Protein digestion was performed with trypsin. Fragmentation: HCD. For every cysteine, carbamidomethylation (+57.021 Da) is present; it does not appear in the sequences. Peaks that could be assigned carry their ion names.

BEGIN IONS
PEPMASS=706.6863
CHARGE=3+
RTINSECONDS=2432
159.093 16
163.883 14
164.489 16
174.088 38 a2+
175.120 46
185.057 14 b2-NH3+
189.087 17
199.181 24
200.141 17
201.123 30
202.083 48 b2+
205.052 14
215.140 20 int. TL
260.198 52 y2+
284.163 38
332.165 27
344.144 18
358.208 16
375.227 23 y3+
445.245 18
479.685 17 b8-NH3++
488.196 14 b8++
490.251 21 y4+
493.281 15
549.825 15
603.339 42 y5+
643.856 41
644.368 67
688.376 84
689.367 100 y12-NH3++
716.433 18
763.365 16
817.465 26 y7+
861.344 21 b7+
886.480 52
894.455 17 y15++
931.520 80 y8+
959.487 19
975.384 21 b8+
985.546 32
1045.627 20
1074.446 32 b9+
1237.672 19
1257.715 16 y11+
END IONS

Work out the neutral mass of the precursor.
2117.037 Da, i.e. (m/z − 1.00728) × 3.

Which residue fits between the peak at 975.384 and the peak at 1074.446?
A gap of 99.062 fits valine (V), residue mass 99.068.

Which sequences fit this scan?
- NSEETYHNVINTLLDDIK | 99%

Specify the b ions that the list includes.
b2, b7, b8 and b9.